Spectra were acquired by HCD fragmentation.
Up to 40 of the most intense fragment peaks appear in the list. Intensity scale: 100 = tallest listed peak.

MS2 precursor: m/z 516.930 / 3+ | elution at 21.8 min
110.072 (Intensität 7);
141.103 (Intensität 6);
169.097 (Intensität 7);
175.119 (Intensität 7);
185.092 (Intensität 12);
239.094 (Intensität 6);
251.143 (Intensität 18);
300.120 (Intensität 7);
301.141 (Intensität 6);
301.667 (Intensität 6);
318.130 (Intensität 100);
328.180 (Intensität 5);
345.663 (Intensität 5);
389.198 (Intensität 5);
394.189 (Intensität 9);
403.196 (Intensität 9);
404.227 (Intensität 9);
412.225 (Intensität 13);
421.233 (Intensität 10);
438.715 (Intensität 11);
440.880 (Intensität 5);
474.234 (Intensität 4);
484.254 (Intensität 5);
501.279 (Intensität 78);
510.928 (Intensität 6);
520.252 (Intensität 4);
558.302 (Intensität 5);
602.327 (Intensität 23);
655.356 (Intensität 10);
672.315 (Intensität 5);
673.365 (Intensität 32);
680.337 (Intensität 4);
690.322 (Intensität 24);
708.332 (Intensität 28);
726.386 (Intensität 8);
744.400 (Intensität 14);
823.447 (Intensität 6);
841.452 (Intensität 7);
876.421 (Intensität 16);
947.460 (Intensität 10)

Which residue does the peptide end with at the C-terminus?
Arginine [R].

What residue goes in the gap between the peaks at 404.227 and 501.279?
gap=97.052; residue=proline (P); residue mass=97.053

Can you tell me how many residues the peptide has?
Number of residues: 15.

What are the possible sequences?
PLHGDTSPAATPTQR (confidence 99%)

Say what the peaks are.
110.072 Imm-H | 141.103 int. PA-CO | 169.097 int. PA | 175.119 y1 | 185.092 int. SP | 251.143 y4++ | 301.667 y5++ | 328.180 y6-H2O++ | 345.663 b7-H2O++ | 394.189 b8-H2O++ | 403.196 b8++ | 404.227 y3 | 412.225 y8-H2O++ | 421.233 y8++ | 438.715 b9++ | 474.234 b10++ | 484.254 y4-NH3 | 501.279 y4 | 510.928 prec-H2O+++ | 520.252 b5 | 602.327 y5 | 655.356 y6-H2O | 673.365 y6 | 680.337 a7 | 690.322 b7-H2O | 708.332 b7 | 726.386 y7-H2O | 744.400 y7 | 823.447 y8-H2O | 841.452 y8 | 876.421 b9 | 947.460 b10

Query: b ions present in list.
b5, b7, b8, b9 and b10.

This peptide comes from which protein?
Connector enhancer of kinase suppressor of ras 1 (CNKSR1, Q969H4), residues 546 to 560.

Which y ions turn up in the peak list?
y1, y3, y4, y5, y6, y7 and y8.